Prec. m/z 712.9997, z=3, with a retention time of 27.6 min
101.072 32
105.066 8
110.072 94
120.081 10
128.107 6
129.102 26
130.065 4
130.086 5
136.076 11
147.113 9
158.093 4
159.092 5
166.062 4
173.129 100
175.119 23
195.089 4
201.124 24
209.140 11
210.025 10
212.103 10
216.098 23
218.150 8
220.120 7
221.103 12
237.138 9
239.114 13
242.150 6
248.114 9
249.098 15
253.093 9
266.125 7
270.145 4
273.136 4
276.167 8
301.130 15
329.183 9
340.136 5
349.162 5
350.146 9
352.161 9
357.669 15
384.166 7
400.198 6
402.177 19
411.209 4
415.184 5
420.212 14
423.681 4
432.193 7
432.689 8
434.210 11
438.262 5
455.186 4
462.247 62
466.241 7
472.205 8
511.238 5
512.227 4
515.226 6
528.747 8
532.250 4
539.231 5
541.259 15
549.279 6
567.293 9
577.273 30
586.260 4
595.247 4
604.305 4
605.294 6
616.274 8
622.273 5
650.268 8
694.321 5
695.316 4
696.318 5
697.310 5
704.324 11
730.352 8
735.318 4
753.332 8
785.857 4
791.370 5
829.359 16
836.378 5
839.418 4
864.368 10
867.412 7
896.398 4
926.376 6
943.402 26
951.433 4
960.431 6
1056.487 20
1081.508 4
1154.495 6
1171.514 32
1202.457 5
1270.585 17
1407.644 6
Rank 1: SIQHTYHVDINDHDWTR
Probability correct: 99%
Molecular formula: C93H133N29O30
Calculated mass: 2135.9773 Da
Bonds covered: 15 of 16
Assignments: 175.119 -> y1, 276.167 -> y2, 462.247 -> y3, 577.273 -> y4, 357.669 -> y5++, 829.359 -> y6, 415.184 -> y6++, 943.402 -> y7, 472.205 -> y7++, 1056.487 -> y8, 528.747 -> y8++, 1171.514 -> y9, 586.260 -> y9++, 1270.585 -> y10, 1407.644 -> y11, 704.324 -> y11++, 785.857 -> y12++, 836.378 -> y13++, 201.124 -> b2, 329.183 -> b3, 466.241 -> b4, 567.293 -> b5, 730.352 -> b6, 867.412 -> b7, 434.210 -> b7++, 1081.508 -> b9, 541.259 -> b9++, 158.093 -> y1-NH3, 696.318 -> y5-H2O, 697.310 -> y5-NH3, 926.376 -> y7-NH3, 1154.495 -> y9-NH3, 695.316 -> y11-H2O++, 896.398 -> y14-NH3++, 960.431 -> y15-NH3++, 549.279 -> b5-H2O, 532.250 -> b9-H2O++, 173.129 -> a2, 839.418 -> a7, 221.103 -> internal HT-H2O, 239.114 -> internal HT, 242.150 -> internal IQ, 253.093 -> internal DH, 266.125 -> internal QH, 273.136 -> internal YH-CO, 301.130 -> internal YH, 352.161 -> internal HVD, 384.166 -> internal HTY-H2O, 400.198 -> internal YHV, 402.177 -> internal HTY, 515.226 -> internal YHVD, 101.072 -> immonium Q, 110.072 -> immonium H, 136.076 -> immonium Y, 159.092 -> immonium W

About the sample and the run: The sample is from Homo sapiens. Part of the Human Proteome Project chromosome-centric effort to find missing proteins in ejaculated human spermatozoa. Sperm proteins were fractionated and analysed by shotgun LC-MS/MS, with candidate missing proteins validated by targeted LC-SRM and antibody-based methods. Fragmentation method: HCD.